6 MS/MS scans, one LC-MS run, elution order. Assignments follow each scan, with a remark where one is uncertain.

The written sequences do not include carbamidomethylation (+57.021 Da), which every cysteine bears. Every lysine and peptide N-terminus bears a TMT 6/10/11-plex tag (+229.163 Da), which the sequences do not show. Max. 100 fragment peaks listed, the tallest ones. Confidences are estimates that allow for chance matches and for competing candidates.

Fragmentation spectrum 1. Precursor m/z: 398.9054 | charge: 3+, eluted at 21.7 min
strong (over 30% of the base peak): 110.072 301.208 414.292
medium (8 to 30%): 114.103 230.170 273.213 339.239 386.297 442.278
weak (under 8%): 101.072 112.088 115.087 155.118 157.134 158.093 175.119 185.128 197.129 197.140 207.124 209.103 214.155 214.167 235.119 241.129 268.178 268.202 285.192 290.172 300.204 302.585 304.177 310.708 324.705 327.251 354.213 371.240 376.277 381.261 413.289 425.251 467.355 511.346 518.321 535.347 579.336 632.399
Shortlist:
1. AIMAHVPAR - 55%
Peak annotations: immonium H (110.072) | immonium R-NH3 (112.088) | y1-NH3 (158.093) | y1 (175.119) | int VP (197.129) | int AH (209.103) | tag ion (230.170) | a1 (273.213) | y5 2+ (290.172) | b1 (301.208) | a2 (386.297) | b2 (414.292) | y4-NH3 (425.251) | y4 (442.278) | y5 (579.336)

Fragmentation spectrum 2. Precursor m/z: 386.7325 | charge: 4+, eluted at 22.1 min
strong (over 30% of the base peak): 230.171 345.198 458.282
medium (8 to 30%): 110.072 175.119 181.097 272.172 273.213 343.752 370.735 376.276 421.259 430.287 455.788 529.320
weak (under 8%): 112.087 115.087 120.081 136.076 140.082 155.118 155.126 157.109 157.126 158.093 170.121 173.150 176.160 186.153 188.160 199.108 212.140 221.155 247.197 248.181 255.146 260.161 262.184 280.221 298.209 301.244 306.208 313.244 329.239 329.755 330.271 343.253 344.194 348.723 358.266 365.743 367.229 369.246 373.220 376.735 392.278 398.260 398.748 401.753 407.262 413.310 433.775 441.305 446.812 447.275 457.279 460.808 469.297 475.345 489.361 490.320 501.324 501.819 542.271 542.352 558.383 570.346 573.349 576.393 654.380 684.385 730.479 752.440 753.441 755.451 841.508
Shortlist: no confident match

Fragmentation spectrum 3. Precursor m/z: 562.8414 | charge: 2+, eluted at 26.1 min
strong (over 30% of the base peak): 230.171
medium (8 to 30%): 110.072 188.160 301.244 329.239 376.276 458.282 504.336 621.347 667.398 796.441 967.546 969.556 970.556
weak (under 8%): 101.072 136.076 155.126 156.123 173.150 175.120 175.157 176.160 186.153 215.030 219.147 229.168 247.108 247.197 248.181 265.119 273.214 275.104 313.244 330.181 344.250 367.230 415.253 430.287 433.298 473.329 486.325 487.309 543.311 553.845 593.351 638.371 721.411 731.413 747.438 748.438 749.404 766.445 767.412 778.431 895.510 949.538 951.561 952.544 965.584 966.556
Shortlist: unidentified

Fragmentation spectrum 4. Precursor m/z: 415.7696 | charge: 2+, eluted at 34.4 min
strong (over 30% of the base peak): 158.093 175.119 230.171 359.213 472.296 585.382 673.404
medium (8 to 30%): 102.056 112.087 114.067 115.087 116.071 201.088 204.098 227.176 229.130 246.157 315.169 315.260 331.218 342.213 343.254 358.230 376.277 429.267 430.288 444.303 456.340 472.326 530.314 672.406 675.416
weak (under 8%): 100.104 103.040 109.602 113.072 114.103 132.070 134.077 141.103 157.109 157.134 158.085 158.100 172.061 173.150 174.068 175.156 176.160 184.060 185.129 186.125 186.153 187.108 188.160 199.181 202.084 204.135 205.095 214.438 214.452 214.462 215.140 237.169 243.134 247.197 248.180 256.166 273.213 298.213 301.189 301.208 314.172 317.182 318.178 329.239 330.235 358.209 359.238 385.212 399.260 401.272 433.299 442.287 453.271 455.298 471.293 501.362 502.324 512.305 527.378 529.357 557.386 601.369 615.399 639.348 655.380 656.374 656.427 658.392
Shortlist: none found

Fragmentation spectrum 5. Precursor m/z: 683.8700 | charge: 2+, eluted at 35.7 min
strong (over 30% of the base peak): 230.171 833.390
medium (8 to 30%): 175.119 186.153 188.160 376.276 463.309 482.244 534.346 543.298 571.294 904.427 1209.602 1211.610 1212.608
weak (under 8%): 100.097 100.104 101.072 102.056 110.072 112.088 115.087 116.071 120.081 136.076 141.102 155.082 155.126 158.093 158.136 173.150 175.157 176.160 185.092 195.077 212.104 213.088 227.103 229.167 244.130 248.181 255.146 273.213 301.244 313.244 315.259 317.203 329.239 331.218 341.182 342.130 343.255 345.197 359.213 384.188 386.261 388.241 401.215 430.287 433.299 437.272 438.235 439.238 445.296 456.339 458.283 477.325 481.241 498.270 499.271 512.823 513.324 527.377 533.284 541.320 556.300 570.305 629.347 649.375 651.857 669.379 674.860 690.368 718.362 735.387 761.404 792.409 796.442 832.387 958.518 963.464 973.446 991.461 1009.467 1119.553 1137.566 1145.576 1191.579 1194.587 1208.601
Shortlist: no confident match

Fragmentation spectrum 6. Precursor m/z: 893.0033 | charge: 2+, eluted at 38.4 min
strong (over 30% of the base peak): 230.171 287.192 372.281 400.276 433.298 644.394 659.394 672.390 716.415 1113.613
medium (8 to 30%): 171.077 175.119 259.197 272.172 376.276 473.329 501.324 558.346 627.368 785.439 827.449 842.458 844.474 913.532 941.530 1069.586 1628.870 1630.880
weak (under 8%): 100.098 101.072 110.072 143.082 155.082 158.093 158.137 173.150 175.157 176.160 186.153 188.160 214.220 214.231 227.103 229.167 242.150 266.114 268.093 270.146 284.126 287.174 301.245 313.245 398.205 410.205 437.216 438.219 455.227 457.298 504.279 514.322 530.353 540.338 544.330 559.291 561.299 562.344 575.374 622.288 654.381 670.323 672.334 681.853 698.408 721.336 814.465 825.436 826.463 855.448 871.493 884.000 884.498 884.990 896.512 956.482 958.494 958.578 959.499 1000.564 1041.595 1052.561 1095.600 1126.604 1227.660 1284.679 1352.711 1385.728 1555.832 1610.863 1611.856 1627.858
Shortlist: not identified

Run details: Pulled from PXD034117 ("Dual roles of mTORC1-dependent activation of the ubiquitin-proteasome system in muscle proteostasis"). The specimen is from Mus musculus. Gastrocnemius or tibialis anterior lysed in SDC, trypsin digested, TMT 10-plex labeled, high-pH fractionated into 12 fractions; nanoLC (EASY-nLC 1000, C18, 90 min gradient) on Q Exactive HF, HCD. Recorded for this sample: material: skeletal muscle. Digestion enzyme: trypsin. The instrument used was Q Exactive HF.